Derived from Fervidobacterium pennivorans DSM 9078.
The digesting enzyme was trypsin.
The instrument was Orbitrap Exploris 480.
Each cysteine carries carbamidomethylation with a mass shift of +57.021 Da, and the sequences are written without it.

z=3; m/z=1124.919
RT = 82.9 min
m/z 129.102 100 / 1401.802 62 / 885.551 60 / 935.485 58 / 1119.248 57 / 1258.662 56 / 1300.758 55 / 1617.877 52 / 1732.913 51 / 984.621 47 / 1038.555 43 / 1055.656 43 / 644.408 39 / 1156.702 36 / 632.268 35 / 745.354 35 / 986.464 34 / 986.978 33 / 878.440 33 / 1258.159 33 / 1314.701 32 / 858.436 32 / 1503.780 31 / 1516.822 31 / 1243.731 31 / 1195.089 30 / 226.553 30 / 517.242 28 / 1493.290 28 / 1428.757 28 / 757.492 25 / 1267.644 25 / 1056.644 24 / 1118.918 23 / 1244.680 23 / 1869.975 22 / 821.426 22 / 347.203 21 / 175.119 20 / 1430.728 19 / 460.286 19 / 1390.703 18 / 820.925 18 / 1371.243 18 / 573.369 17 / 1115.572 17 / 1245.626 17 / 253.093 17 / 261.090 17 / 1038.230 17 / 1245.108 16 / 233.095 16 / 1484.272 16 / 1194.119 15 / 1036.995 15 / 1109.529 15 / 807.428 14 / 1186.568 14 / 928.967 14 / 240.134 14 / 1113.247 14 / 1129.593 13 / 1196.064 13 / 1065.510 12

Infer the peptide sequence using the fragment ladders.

Taking the precursor at m/z 1124.919 with its charge of 3+, we get a neutral mass of 3371.735 Da.

In the y series, reading runs from the C-terminus and begins at water plus a proton (19.018):
y1 175.119: +156.101 = R
y3 347.203: +172.084 = possibly A + T (order not shown)
y4 460.286: +113.083 = L/I
y5 573.369: +113.083 = L/I
y6 644.408: +71.039 = A
y7 757.492: +113.084 = L/I
y8 885.551: +128.059 = Q
y9 984.621: +99.070 = V
y10 1055.656: +71.035 = A
y11 1156.702: +101.046 = T
y12 1243.731: +87.029 = S
y13 1300.758: +57.027 = G
y14 1401.802: +101.044 = T
y15 1516.822: +115.020 = D
y16 1617.877: +101.055 = T
y17 1732.913: +115.036 = D
y18 1869.975: +137.062 = H
From the last y ion to the whole peptide (MH+): 1502.77 = unidentified residues

Series: b; read from: N-terminus; start: a proton (1.007):
b2 261.090: +260.083 = possibly E + M (order not shown)
b4 517.242: +256.152 = possibly K + Q (order not shown)
b5 632.268: +115.026 = D
b6 745.354: +113.086 = L/I
b7 858.436: +113.082 = L/I
b9 1115.572: +257.136 = possibly A + W, or E + K, or R + T (order not shown)
b11 1390.703: +275.131 = possibly F + Q, or K + M(+15.99) (order not shown)
b12 1503.780: +113.077 = L/I

So far the sequence reads <260.083><256.152>DLL<257.136><275.131>LHDTDTGSTAVQLALL<172.084>R, with masses in place of the unread parts. Any L could be I.

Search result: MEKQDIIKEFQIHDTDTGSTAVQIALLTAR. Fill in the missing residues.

ME accounts for the 260.083 gap (calc. 260.083).
KQ accounts for the 256.152 gap (calc. 256.154).
KE accounts for the 257.136 gap (calc. 257.138).
FQ accounts for the 275.131 gap (calc. 275.127).
TA accounts for the 172.084 gap (calc. 172.085).
The peptide's calculated mass is 3371.740 Da.

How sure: 0.99
Assignments: y1 (175.12); a2 (233.10); int HD (253.09); b2 (261.09); y3 (347.20); y4 (460.29); b4 (517.24); y5 (573.37); b5 (632.27); y6 (644.41); b6 (745.35); y7 (757.49); b13++ (820.93); b13++ M+1 (821.43); b7 (858.44); b14++ (878.44); y8 (885.55); b15++ (928.97); y18++ (935.49); y9 (984.62); b17++ (1037.00); y28+++ (1038.23); y10 (1055.66); b18++ (1065.51); b9 (1115.57); p-H2O+++ (1118.92); p-NH3+++ (1119.25); y21++ (1129.59); y11 (1156.70); y22++ (1194.12); y12 (1243.73); b10-NH3 (1245.63); y23++ (1258.16); y23++ M+1 (1258.66); y13 (1300.76); y24++ (1314.70); y25++ (1371.24); b11 (1390.70); y14 (1401.80); y26++ (1428.76); y27-NH3++ (1484.27); b12 (1503.78); y15 (1516.82); y16 (1617.88); y17 (1732.91); y18 (1869.98)